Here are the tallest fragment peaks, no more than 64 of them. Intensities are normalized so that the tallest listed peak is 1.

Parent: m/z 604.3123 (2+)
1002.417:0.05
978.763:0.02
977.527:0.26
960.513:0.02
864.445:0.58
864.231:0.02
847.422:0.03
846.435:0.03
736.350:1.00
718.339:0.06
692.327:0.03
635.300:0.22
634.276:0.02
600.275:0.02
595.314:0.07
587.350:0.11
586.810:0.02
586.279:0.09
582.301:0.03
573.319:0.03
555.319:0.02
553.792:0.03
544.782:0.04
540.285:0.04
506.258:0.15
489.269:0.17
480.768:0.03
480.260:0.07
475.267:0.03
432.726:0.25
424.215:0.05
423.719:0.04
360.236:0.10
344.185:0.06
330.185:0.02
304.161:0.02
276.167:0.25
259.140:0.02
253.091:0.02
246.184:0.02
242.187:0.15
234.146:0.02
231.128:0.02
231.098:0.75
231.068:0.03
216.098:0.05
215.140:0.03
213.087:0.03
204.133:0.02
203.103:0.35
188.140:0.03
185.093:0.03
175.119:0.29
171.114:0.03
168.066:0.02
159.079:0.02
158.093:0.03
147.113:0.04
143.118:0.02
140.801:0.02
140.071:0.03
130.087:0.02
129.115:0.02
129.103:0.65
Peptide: TEIKTETETR
Confidence in the match: 99%
Mods: none
Mass error: +0.7 ppm
Cleavages seen: 8 of 9
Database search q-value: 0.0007
Precursor neutral mass: 1206.610 Da
Residues the ladder does not order: T7-E8
Annotated peaks:
* 175.119 = y1
* 276.167 = y2
* 506.258 = y4
* 635.300 = y5
* 736.350 = y6
* 864.445 = y7
* 432.726 = y7^2
* 977.527 = y8
* 489.269 = y8^2
* 553.792 = y9^2
* 231.098 = b2
* 344.185 = b3
* 158.093 = y1-NH3
* 259.140 = y2-NH3
* 718.339 = y6-H2O
* 846.435 = y7-H2O
* 847.422 = y7-NH3
* 423.719 = y7-H2O^2
* 424.215 = y7-NH3^2
* 480.260 = y8-H2O^2
* 544.782 = y9-H2O^2
* 213.087 = b2-H2O
* 555.319 = b5-H2O
* 203.103 = a2
* 595.314 = precursor-H2O^2
* 242.187 = internal-IK
* 129.115 = Imm-R

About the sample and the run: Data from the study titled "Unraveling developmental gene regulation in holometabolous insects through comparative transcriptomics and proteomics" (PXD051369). organism=Bombyx mori. Enzymatic digestion was performed using trypsin. The spectra come from Orbitrap Exploris 480, and fragmentation was by HCD.